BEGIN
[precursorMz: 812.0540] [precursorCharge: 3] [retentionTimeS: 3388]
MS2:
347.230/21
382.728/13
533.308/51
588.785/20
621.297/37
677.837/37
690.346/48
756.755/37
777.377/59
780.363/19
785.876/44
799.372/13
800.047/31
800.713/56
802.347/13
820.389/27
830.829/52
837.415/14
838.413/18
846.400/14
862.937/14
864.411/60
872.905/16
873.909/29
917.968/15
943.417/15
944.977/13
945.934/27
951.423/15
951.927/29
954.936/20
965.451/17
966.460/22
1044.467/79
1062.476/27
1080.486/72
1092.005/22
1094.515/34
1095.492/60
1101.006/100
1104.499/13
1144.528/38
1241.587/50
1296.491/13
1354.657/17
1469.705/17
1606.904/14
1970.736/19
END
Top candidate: IIDNAYFEQFLDTSDEWISK - very high
Modifications: none | Molecular formula: C112H160N24O37 | Calculated mass: 2433.1376 Da | Mass error: +1.0 ppm | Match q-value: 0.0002 | Source protein: Beta-ketoacyl-[acyl-carrier-protein] synthase III (fabH, P68795) | Location: 16-35 | Organism: Staphylococcus aureus | Precursor neutral mass: 2433.140 Da
Fragment ions: 347.230 is y3+ | 533.308 is y4+ | 690.346 is b6+ | 777.377 is y6+ | 799.372 is y13++ | 820.389 is b7-NH3+ | 837.415 is b7+ | 846.400 is y7-H2O+ | 864.411 is y7+ | 872.905 is y14++ | 945.934 is y15-NH3++ | 965.451 is y8+ | 966.460 is b8+ | 1062.476 is y9-H2O+ | 1080.486 is y9+ | 1094.515 is b9+ | 1095.492 is y18-H2O++ | 1104.499 is y18++ | 1241.587 is b10+ | 1354.657 is b11+ | 1469.705 is b12+

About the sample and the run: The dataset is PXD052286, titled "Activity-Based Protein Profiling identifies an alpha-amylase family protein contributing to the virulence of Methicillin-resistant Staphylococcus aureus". This sample is of Staphylococcus aureus origin. Conditions of this sample: strain: USA300 JE2; material: cells; medium: tryptic soy agar with 100 mM MgCl2; time: 24 h growth; extract: streptavidin enrichment of probe-labelled proteins. Enzyme used for proteolysis: trypsin. Run on LTQ Orbitrap, fragmented with CID.